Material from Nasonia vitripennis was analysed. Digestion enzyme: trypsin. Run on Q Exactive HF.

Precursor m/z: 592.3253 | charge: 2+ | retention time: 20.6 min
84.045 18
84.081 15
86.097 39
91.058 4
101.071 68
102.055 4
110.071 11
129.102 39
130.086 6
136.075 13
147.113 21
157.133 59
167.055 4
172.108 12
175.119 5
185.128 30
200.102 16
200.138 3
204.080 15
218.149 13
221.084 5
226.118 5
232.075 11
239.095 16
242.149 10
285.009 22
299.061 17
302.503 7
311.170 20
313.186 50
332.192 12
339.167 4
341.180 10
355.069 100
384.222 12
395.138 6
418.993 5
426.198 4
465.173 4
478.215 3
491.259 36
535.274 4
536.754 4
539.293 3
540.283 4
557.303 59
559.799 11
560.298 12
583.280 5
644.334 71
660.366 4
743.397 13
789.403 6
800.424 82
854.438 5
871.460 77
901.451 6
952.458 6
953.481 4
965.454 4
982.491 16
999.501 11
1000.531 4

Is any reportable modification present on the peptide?
Modifications to report: none.

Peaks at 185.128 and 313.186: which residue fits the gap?
The distance between the peaks is 128.058, which fits the residue mass of glutamine (Q), 128.059.

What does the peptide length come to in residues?
Length: 12 residues.

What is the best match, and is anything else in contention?
ALQAGVSPQGQK, probability 0.99

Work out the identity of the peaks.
{"84.045": "immonium Q-NH3", "84.081": "immonium K-NH3", "86.097": "immonium L/I", "101.071": "immonium Q", "129.102": "y1-H2O", "130.086": "y1-NH3", "147.113": "y1", "157.133": "a2", "172.108": "int(QA-CO)", "185.128": "b2", "200.102": "int(QA)", "226.118": "int(PQ)", "242.149": "int(LQ)", "313.186": "b3", "332.192": "y3", "341.180": "int(GVSP)", "384.222": "b4", "491.259": "y10-H2O++", "557.303": "y5", "644.334": "y6", "743.397": "y7", "800.424": "y8", "854.438": "y9-NH3", "871.460": "y9", "982.491": "y10-NH3"}

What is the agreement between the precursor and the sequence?
From the calculated m/z, 592.3251, an error of +0.3 ppm follows.